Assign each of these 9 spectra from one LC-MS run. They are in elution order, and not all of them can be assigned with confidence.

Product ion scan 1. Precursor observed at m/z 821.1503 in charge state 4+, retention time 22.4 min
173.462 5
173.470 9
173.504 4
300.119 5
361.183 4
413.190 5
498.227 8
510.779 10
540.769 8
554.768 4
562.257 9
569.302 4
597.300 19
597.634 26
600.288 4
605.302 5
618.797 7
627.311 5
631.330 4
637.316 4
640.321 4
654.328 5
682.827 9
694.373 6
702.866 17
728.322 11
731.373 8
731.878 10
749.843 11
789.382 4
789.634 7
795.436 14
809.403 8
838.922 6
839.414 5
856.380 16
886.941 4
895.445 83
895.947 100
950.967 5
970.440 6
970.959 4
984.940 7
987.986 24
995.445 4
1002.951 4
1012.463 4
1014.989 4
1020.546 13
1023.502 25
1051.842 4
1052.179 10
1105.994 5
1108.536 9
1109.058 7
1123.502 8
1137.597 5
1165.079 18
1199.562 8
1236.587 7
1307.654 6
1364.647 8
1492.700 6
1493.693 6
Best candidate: GAP[Oxidation]GEKGEGGPP[Oxidation]GIAGQP[Oxidation]GGTGPP[Oxidation]GPP[Oxidation]GPQGVKGER
Confidence: very low, 30%
Precursor neutral mass: 3280.572 Da
Fragment annotation: internal P[Oxidation]GE 300.119, y3 361.183, b13²⁺ 562.257, y11²⁺ 569.302, y19³⁺ 597.300, y19³⁺ iso1 597.634, b14²⁺ 618.797, b16²⁺ 682.827, y14²⁺ 702.866, y15²⁺ 731.373, y15²⁺ iso1 731.878, y26³⁺ 809.403, y18²⁺ 838.922, b10 856.380, y19-NH3²⁺ 886.941, y19²⁺ 895.445, y19²⁺ iso1 895.947, y20-NH3²⁺ 950.967, y21²⁺ 987.986, y22-NH3²⁺ 1014.989, y22²⁺ 1023.502, y34³⁺ 1051.842, y34³⁺ iso1 1052.179, b13 1123.502, y11 1137.597, y25²⁺ 1165.079, b14 1236.587, b16 1364.647, b17 1492.700, b17 iso1 1493.693

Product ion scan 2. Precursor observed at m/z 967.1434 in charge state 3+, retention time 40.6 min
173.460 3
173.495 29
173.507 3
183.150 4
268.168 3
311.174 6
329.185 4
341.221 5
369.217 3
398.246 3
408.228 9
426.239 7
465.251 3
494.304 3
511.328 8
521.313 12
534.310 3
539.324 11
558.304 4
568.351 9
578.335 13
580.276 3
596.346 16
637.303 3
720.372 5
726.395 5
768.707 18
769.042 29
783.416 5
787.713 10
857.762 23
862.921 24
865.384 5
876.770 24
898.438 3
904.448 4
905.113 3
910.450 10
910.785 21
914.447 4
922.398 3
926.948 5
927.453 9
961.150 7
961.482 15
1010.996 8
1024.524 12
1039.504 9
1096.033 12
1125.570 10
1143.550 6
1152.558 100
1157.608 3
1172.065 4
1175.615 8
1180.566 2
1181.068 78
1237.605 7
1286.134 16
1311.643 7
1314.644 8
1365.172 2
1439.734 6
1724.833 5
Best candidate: GLTGPIGP[Oxidation]P[Oxidation]GPAGAP[Oxidation]GDKGETGPSGPAGPTGAR
Confidence: moderate, 75%
Precursor neutral mass: 2898.408 Da
Fragment annotation: internal GPI 268.168, b4-H2O 311.174, b4 329.185, internal LTGP 369.217, a5 398.246, b5-H2O 408.228, b5 426.239, a6 511.328, b6-H2O 521.313, b6 539.324, y6 558.304, a7 568.351, b7-H2O 578.335, b7 596.346, y16²⁺ 720.372, y8 726.395, y9 783.416, y19²⁺ 862.921, y30³⁺ 876.770, y20²⁺ 898.438, y31³⁺ 910.450, y31³⁺ iso1 910.785, y21²⁺ 926.948, y21²⁺ iso1 927.453, precursor-H2O³⁺ 961.150, precursor-NH3³⁺ 961.482, y23²⁺ 1010.996, y12 1024.524, y24²⁺ 1039.504, y25²⁺ 1096.033, y13 1125.570, y26-H2O²⁺ 1143.550, y26²⁺ 1152.558, b14-H2O 1157.608, y27-H2O²⁺ 1172.065, b14 1175.615, y27²⁺ 1181.068, y28²⁺ 1237.605, y29²⁺ 1286.134, y15 1311.643, y30²⁺ 1314.644, y31²⁺ 1365.172, y16 1439.734, y19 1724.833

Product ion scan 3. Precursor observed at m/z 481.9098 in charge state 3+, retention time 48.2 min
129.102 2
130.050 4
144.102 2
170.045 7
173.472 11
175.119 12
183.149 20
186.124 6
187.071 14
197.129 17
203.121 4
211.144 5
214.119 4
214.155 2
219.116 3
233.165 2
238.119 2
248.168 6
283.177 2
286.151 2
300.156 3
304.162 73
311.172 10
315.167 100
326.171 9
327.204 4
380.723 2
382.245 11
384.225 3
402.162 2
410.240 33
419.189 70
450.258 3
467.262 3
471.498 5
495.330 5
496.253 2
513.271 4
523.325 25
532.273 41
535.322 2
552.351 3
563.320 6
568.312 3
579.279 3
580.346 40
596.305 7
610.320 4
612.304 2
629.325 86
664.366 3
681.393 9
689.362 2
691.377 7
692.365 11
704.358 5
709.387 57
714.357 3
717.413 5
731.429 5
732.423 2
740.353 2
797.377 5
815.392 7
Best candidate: [Acetyl]-IM[Oxidation]NVIGEPIDER
Confidence: high, 90%
Precursor mass error: +0.0 ppm; Precursor neutral mass: 1442.708 Da
Fragment annotation: y1 175.119, internal PI-CO 183.149, internal NV-CO 186.124, internal GE 187.071, internal PI 211.144, internal NV 214.119, y2-H2O 286.151, internal IGE 300.156, y2 304.162, y5²⁺ 315.167, internal PID 326.171, internal NVI 327.204, internal NVIG 384.225, y3-NH3 402.162, y3 419.189, y4 532.273, b5-NH3 612.304, y6-H2O 740.353, b7 815.392

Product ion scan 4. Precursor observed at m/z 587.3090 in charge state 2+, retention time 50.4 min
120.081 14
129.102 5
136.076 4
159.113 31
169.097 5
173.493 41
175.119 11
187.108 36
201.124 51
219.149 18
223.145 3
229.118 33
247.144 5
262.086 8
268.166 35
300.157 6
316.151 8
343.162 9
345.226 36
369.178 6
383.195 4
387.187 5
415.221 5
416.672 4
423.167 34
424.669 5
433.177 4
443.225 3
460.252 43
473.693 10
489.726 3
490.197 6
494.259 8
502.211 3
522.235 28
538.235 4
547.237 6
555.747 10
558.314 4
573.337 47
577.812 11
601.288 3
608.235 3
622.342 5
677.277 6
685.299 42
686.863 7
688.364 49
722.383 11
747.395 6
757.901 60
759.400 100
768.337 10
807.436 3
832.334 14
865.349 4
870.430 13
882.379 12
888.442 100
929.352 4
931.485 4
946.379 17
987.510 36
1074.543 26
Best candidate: VSVEADIN[Deamidated]GLR
Confidence: very high, 99%
Precursor mass error: -0.2 ppm; Precursor neutral mass: 1172.603 Da
Fragment annotation: a2 159.113, b2-H2O 169.097, y1 175.119, b2 187.108, internal VE-CO 201.124, internal VE 229.118, b3-H2O 268.166, internal VEA 300.157, internal SVE 316.151, y3 345.226, internal SVEA 387.187, b4 415.221, y4-NH3 443.225, y4 460.252, y9²⁺ 494.259, y5 573.337, b6 601.288, y6 688.364, y7 759.400, y8-H2O 870.430, y8 888.442, y9 987.510, y10 1074.543

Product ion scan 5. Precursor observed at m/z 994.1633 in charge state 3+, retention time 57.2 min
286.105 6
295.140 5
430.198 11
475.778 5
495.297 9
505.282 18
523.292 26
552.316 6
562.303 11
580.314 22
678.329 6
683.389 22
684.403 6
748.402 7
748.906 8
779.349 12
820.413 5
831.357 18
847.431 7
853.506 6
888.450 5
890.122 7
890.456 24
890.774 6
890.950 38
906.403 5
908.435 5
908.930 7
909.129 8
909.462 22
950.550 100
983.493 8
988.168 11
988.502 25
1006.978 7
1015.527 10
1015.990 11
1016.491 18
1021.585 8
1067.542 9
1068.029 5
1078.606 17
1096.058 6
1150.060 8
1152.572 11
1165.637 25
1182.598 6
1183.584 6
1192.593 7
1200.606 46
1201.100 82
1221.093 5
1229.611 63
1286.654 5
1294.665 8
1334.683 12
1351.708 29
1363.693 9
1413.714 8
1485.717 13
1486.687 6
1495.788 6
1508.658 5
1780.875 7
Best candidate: no peptide assigned
Precursor neutral mass: 2979.468 Da

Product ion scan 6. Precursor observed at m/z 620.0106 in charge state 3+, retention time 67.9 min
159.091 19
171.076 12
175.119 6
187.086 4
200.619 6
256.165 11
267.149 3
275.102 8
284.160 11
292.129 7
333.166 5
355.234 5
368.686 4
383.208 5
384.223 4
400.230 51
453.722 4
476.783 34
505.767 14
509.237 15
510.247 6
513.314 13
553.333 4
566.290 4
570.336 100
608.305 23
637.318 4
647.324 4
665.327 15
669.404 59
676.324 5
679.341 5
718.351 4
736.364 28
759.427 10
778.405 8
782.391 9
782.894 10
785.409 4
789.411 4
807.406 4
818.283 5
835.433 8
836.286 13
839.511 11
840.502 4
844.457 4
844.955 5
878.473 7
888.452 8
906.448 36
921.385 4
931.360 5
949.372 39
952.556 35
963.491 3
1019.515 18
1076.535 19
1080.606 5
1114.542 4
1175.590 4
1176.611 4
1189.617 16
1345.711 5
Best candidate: GLP[Oxidation]GPP[Oxidation]GAVGAP[Oxidation]GIVGIPQR
Confidence: moderate, 70%
Precursor neutral mass: 1857.010 Da
Fragment annotation: internal P[Oxidation]G 171.076, y1 175.119, y3²⁺ 200.619, a3 256.165, b3 284.160, y3-NH3 383.208, y3 400.230, y9²⁺ 476.783, internal P[Oxidation]GPP[Oxidation]GA 509.237, y4 513.314, internal P[Oxidation]GIVGI 553.333, y5 570.336, b7 608.305, y6 669.404, b8 679.341, y16²⁺ 759.427, b9 778.405, b10 835.433, y8 839.511, y18²⁺ 844.457, y18²⁺ iso1 844.955, b11-H2O 888.452, y9 952.556, b12 1019.515, b13 1076.535, y11 1080.606, b14 1189.617, b16 1345.711

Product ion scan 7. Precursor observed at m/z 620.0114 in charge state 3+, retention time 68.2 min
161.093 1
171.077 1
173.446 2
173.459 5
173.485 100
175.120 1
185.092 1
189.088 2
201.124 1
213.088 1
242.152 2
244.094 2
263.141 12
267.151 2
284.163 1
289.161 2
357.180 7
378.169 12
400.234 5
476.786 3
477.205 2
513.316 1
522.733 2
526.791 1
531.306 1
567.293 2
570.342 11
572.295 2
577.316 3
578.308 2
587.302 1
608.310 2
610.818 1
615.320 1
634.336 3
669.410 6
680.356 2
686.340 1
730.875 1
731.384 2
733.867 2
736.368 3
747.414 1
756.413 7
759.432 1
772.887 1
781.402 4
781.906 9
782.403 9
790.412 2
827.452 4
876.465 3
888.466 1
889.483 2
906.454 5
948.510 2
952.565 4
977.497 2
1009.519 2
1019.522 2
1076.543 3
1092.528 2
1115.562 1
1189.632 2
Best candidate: GLP[Oxidation]GPP[Oxidation]GAVGAP[Oxidation]GIVGIPQR
Confidence: moderate, 70%
Precursor neutral mass: 1857.012 Da
Fragment annotation: y1 175.120, b3 284.163, y3 400.234, y9²⁺ 476.786, y4 513.316, y5 570.342, b7 608.310, y6 669.410, y16²⁺ 759.432, b11-H2O 888.466, y9 952.565, b12 1019.522, b13 1076.543, b14 1189.632

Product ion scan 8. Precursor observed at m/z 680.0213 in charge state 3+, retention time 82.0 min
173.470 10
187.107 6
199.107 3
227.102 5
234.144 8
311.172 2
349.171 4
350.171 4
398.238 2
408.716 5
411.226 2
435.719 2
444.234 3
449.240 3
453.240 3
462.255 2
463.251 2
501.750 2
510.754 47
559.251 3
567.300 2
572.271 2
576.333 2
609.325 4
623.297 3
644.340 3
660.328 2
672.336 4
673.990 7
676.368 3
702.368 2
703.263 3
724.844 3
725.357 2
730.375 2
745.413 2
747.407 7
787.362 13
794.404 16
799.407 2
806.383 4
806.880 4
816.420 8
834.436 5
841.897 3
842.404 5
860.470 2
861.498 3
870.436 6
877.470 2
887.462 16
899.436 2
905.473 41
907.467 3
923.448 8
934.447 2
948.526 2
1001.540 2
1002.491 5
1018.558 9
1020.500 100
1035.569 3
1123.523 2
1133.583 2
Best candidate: YK[Carboxymethyl]VLNASAIPEGQFIDSK
Confidence: moderate, 75%
Precursor neutral mass: 2037.042 Da
Fragment annotation: internal PE-CO 199.107, internal PE 227.102, y2 234.144, y3 349.171, b2 350.171, internal VLNA 398.238, b7-H2O²⁺ 408.716, internal AIPE 411.226, b8-H2O²⁺ 444.234, b3 449.240, b8²⁺ 453.240, y4 462.255, y9-H2O²⁺ 501.750, y9²⁺ 510.754, internal PEGQF 559.251, y10²⁺ 567.300, y5 609.325, internal PEGQFI 672.336, b5 676.368, b6-NH3 730.375, b6 747.407, y7 794.404, b7-H2O 816.420, b7 834.436, b8-H2O 887.462, b8 905.473, y8 923.448, b9-NH3 1001.540, y9-H2O 1002.491, b9 1018.558, y9 1020.500, y10 1133.583

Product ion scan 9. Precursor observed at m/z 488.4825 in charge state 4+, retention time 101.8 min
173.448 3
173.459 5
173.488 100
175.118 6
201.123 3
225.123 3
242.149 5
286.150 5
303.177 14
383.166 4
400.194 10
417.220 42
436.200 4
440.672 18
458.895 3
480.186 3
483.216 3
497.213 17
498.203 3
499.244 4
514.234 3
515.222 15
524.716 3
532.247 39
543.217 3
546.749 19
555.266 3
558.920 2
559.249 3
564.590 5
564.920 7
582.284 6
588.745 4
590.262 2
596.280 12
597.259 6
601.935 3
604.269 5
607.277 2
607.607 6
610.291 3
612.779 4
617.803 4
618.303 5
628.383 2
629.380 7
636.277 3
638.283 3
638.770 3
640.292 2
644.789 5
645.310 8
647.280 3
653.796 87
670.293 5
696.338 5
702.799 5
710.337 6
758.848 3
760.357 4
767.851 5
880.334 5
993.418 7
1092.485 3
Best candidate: LQQELDDLVVDLDNQR, carrying a calcium ion in place of two protons (+37.947 Da) at an undetermined site
Confidence: high, 90%
Precursor neutral mass: 1949.901 Da
Fragment annotation: y1 175.118, b2-NH3 225.123, b2 242.149, y2-NH3 286.150, y2 303.177, y3-NH3 400.194, y3 417.220, y4-H2O 514.234, y4-NH3 515.222, y4 532.247, y11²⁺ 670.293, y6 760.357, b7 880.334, b8 993.418, b9 1092.485

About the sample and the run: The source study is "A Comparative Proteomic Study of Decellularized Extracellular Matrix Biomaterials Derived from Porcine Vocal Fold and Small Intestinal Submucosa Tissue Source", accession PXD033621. The sample is from Sus scrofa. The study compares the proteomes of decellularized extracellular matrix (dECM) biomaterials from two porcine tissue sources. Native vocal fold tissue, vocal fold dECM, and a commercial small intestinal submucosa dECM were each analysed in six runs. Recorded for this sample: material: vocal fold; treatment: decellularized. Peptides were generated by digestion with trypsin. The instrument was Orbitrap Fusion.